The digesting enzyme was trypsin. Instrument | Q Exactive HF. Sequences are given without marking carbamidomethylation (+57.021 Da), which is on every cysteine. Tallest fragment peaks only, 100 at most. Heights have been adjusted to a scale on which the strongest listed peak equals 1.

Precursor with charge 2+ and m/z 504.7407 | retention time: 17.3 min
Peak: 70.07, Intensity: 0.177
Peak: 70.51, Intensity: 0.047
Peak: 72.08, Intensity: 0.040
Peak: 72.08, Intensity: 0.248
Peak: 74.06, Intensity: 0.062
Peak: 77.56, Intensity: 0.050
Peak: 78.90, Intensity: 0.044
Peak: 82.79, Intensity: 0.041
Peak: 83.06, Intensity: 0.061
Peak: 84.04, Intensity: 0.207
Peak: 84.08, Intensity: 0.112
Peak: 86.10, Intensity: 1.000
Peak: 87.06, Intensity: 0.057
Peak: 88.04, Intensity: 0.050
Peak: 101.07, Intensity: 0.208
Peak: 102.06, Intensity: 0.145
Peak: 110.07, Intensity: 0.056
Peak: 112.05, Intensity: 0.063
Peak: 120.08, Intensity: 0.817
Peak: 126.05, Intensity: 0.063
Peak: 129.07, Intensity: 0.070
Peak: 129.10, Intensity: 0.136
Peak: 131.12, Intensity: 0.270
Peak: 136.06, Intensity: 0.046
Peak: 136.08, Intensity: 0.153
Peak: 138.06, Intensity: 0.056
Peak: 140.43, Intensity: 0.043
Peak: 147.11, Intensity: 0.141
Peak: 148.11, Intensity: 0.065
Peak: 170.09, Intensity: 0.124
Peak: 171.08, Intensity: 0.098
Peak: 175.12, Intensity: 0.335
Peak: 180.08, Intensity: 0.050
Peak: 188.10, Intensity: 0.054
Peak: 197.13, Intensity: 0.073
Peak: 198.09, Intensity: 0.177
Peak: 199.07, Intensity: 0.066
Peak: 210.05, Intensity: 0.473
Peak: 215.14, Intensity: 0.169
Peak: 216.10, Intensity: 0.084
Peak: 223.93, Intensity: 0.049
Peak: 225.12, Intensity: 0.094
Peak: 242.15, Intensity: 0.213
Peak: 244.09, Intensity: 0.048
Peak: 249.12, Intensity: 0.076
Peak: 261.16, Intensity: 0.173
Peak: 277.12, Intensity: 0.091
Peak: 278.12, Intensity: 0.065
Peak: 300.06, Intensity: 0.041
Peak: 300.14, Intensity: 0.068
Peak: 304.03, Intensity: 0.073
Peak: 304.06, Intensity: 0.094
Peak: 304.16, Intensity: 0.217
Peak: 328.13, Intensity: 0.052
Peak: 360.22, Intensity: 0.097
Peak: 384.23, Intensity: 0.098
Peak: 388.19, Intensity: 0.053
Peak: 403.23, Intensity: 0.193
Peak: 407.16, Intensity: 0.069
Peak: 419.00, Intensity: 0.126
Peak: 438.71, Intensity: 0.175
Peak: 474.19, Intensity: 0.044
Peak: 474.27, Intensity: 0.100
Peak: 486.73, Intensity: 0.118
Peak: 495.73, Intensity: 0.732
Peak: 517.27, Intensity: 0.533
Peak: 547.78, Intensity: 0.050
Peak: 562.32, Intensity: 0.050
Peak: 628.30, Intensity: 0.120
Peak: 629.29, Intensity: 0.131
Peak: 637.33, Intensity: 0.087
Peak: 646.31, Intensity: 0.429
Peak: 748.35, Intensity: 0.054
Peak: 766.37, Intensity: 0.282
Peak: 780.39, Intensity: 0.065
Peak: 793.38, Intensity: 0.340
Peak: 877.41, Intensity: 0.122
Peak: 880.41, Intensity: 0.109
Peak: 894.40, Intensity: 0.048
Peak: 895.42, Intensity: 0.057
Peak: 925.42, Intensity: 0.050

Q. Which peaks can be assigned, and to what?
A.
immonium V	72.08
immonium E-H2O	84.04
immonium N	87.06
a1	101.07
immonium E	102.06
immonium F	120.08
y1	175.12
a2	188.10
b2-H2O	198.09
b2-NH3	199.07
b2	216.10
int. EN	244.09
int. FE-CO	249.12
int. FE	277.12
y2	304.16
y6-H2O++	388.19
y3	403.23
b4-H2O	474.19
prec-H2O++	495.73
y4	517.27
y5-H2O	628.30
y5-NH3	629.29
y5	646.31
y6	793.38
y7	880.41

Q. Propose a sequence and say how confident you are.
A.
- QSFENVER (confidence 0.99)